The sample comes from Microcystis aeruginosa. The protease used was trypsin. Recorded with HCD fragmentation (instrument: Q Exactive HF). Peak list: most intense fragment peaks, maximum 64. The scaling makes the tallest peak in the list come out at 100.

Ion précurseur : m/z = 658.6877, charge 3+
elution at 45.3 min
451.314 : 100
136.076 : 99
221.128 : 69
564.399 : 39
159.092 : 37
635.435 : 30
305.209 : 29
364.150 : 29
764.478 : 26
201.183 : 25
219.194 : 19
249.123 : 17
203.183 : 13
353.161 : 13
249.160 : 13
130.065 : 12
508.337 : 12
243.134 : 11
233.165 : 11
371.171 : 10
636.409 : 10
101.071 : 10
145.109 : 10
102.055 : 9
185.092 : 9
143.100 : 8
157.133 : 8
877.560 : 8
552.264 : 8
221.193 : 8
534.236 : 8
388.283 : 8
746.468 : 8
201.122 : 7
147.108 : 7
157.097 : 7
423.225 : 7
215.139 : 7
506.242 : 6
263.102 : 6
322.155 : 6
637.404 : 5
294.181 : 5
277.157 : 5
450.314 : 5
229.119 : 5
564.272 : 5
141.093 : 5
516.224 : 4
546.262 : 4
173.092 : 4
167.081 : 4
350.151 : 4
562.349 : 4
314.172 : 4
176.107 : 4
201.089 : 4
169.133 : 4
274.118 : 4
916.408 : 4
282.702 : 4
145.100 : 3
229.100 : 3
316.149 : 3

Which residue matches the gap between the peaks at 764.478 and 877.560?
The gap comes to 113.082. The residue that fits is leucine or isoleucine (L/I), residue mass 113.084.

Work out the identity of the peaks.
y1 +K(itraq8)	451.314
y2 +L	564.399
y2++	282.702
y3 +A	635.435
y4 +E	764.478
y5 +I	877.560
b2 +TF	249.123
b3 +D	364.150
y4-H2O	746.468
b8-H2O	916.408
a2	221.128
int(SP-CO)	157.097
int(SP-H2O)	167.081
int(SP)	185.092
int(LS)	201.122
int(IE-CO)	215.139
int(IE)	243.134
int(FD)	263.102
int(SW)	274.118
int(DLS)	316.149
int(WY-CO)	322.155
int(WY)	350.151
int(PSW-H2O)	353.161
int(PSW)	371.171
Imm-E	102.055
Imm-Y	136.076
Imm-W	159.092
whole tag	305.209

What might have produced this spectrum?
TFDLSPSWYIEALK(itraq8) (prob. 99%)

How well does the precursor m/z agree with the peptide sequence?
The error is -2.0 ppm relative to the theoretical m/z of 658.6890.

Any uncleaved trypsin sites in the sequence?
There are none.

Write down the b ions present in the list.
b2 and b3.